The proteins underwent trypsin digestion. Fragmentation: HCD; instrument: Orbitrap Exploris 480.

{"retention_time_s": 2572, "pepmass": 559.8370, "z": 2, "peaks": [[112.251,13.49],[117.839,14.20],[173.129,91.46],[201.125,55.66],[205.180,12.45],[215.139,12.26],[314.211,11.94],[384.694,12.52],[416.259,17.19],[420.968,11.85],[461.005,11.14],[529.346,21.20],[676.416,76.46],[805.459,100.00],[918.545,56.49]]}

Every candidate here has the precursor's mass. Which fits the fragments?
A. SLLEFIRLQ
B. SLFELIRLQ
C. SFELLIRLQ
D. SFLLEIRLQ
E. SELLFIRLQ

Best fit: A
Matched b and y ions: 7 for A, 4 for B, 2 for C, 2 for D and 3 for E.

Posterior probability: 99%
Ions assigned: 173.129 a2 | 201.125 b2 | 314.211 b3 | 416.259 y3 | 529.346 y4 | 676.416 y5 | 805.459 y6 | 918.545 y7